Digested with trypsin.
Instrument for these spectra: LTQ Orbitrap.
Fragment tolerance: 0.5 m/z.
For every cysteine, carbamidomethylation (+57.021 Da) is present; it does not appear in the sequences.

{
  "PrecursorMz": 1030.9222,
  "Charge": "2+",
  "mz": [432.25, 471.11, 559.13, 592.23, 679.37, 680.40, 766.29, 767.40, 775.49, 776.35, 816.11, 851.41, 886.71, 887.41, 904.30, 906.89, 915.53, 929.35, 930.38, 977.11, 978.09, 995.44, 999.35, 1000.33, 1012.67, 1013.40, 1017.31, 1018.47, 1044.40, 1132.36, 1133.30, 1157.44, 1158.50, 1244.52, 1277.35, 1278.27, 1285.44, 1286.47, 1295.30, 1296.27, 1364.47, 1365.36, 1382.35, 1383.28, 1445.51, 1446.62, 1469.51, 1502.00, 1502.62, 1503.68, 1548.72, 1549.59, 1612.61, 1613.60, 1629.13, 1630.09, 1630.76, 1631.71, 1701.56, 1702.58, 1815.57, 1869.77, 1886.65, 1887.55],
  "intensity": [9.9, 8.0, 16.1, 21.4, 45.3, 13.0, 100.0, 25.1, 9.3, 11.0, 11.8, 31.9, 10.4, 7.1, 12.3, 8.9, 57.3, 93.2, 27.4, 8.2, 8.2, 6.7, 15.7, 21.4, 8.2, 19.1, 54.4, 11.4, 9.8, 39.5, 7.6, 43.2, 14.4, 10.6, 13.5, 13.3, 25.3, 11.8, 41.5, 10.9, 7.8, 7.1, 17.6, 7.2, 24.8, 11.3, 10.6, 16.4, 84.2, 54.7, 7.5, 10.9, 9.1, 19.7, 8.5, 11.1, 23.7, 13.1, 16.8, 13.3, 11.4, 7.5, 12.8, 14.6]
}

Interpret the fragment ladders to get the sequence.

The neutral mass of the precursor (m/z 1030.9222, 2+) is 2059.830 Da.

We read the y series from the C-terminus, starting from water plus a proton (19.018):
y(n) 432.25: +413.23 = residues left unassigned
y(n) 592.23: +159.98 = C(+57.02)
y(n) 679.37: +87.14 = S
y(n) 766.29: +86.92 = S
y(n) 929.35: +163.06 = Y
y(n) 1044.40: +115.05 = D
y(n) 1157.44: +113.04 = L/I
y(n) 1285.44: +128.00 = K/Q
y(n) 1445.51: +160.07 = C(+57.02)
y(n) 1502.62: +57.11 = G
y(n) 1701.56: +198.94 = a gap that may be A + K/Q (this step gives no order)
Last y ion to MH+: 359.28 = residues left unassigned

Beginning at a proton (1.007), read the b ions from the N-terminus:
b(n) 559.13: +558.12 = residues left unassigned
b(n) 776.35: +217.22 = a gap that may be C(+57.02) + G (this step gives no order)
b(n) 904.30: +127.95 = K/Q
b(n) 1017.31: +113.01 = L/I
b(n) 1132.36: +115.05 = D
b(n) 1295.30: +162.94 = Y
b(n) 1382.35: +87.05 = S
b(n) 1469.51: +87.16 = S
b(n) 1815.57: +346.06 = a gap that may be C(+57.02) + W (this step gives no order)
b(n) 1886.65: +71.08 = A
Interval from the last b ion to the full peptide (MH+ less H2O): 156.18 = R

Joining the ladders at b 1815.57 and y 432.25: 185.98 = W

These singly charged ions give only part of the sequence: [359.28 Da][198.94 Da]GC(K/Q)LDYSSCWAR. Any L could be I.

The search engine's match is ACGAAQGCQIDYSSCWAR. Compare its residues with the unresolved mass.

359.28 = AC(+57.02)GA (calculated 359.126)
198.94 = AQ (calculated 199.096)
Calculated mass 2059.830 Da; observed 2059.830 Da.

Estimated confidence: very strong, 99%
Ion assignments: y3 432.25; b6 559.13; y4 592.23; y5 679.37; y5 iso1 680.40; y6 766.29; y6 iso1 767.40; b8 776.35; y14(2+) 851.41; y15(2+) 886.71; b9 904.30; y16(2+) 915.53; y7 929.35; y7 iso1 930.38; y17(2+) 995.44; b10-H2O 999.35; b10-NH3 1000.33; b10 1017.31; b10 iso1 1018.47; y8 1044.40; b11 1132.36; b11 iso1 1133.30; y9 1157.44; y9 iso1 1158.50; b12-H2O 1277.35; b12-H2O iso1 1278.27; y10 1285.44; y10 iso1 1286.47; b12 1295.30; b12 iso1 1296.27; b13-H2O 1364.47; b13 1382.35; b13 iso1 1383.28; y11 1445.51; y11 iso1 1446.62; b14 1469.51; y12 1502.62; y12 iso1 1503.68; y13-H2O 1612.61; y13-NH3 1613.60; y14 1701.56; y14 iso1 1702.58; b16 1815.57; b17-NH3 1869.77; b17 1886.65; b17 iso1 1887.55